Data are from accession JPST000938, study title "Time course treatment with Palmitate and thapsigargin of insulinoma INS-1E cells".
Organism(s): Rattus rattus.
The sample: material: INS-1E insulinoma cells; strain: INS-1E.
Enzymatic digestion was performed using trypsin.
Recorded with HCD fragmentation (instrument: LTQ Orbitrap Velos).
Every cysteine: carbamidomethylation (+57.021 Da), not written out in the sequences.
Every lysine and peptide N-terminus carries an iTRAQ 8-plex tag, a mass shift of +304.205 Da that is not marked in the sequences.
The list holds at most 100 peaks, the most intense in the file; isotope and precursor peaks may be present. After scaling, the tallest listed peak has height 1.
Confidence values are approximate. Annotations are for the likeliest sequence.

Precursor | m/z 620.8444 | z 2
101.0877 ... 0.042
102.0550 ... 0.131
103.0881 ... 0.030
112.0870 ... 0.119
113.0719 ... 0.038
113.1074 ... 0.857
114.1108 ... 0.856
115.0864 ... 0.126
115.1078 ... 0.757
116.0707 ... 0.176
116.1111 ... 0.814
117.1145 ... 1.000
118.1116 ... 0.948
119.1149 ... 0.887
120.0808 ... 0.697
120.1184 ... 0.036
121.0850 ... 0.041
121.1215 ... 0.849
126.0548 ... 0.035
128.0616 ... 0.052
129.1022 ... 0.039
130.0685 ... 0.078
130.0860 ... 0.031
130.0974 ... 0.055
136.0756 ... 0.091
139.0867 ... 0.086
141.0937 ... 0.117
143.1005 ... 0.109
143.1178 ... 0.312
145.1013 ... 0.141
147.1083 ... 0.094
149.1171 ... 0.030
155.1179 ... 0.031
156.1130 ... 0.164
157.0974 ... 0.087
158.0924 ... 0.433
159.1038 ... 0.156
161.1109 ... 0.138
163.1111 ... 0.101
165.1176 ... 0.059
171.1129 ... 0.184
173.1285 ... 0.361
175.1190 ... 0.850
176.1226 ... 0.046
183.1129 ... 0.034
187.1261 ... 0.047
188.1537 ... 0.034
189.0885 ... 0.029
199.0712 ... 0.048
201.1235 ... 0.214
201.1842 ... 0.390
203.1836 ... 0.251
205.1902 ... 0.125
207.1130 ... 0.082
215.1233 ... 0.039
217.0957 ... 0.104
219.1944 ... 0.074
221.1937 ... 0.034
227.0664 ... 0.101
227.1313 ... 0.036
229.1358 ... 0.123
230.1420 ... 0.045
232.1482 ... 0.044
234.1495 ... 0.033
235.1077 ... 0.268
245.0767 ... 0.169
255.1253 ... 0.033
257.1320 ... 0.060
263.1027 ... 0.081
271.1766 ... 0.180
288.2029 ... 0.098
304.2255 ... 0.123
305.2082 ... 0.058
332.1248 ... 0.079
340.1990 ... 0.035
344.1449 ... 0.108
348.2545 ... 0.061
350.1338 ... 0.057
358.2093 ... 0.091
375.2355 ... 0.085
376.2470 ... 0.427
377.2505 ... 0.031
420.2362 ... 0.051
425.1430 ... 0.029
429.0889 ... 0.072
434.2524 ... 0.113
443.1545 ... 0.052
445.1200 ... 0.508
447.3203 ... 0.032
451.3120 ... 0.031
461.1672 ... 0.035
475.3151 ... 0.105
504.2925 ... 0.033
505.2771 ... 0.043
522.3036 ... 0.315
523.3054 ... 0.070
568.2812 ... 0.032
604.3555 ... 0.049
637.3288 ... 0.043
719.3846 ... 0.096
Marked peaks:
175.1190  y1
288.2029  y2
375.2355  y3
522.3036  y4
637.3288  y5
376.2470  b1
475.3151  b2
604.3555  b3
719.3846  b4
158.0924  y1-NH3
271.1766  y2-NH3
358.2093  y3-NH3
504.2925  y4-H2O
505.2771  y4-NH3
348.2545  a1
447.3203  a2
332.1248  DFS-H2O internal
344.1449  VED internal
350.1338  DFS internal
102.0550  E immonium
112.0870  R-NH3 immonium
305.2082  whole tag
113.1074  tag reporter
114.1108  tag reporter
115.1078  tag reporter
116.1111  tag reporter
117.1145  tag reporter
118.1116  tag reporter
119.1149  tag reporter
120.1184  tag reporter
121.1215  tag reporter
176.1226  y1 M+1
377.2505  b1 M+1
523.3054  y4 M+1
Interpretation: AVEDFSLR (confidence 99%)
PTMs: only the fixed ones
Formula: C48[13C]7H89N14[15N]O17
Bond coverage: 7 of 7
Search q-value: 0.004
Measured neutral mass: 1239.674 Da
Residues whose order the peaks leave open: none